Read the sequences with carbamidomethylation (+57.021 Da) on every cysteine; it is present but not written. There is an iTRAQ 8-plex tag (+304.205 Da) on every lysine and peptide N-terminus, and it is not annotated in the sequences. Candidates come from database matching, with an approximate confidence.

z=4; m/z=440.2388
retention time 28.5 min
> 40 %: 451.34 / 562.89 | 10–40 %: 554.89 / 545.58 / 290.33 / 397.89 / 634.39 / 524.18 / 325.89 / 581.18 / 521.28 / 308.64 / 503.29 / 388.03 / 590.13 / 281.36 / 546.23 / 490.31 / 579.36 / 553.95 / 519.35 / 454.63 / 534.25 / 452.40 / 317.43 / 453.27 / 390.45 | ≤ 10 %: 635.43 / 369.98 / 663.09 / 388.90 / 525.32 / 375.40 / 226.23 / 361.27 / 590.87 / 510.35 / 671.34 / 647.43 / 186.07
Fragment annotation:
* 451.34 = y1
* 579.36 = y2
* 519.35 = y6^2
* 562.89 = y7^2
* 663.09 = y9^2
* 521.28 = b2
* 634.39 = b3
* 490.31 = b6^2
* 554.89 = b7^2
* 503.29 = b2-18
* 452.40 = y1+i
* 635.43 = b3+i
Suggested sequence: ESLSEEEAQK, very high, 99%
Modified residues: only the fixed ones; Chemical formula: C60[13C]14H124N18[15N]2O28; Monoisotopic mass: 1756.9304 Da; Cleavages seen: 8 of 9; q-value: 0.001; Measured neutral mass: 1756.926 Da; Stretches of unproven order: none

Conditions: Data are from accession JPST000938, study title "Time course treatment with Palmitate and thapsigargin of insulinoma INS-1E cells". The analysed material came from Rattus rattus. Recorded for this sample: material: INS-1E insulinoma cells; strain: INS-1E. The protease here was trypsin. Instrument: LTQ Orbitrap Velos (fragmentation by CID). Expect fragment mass errors of up to 0.5 m/z.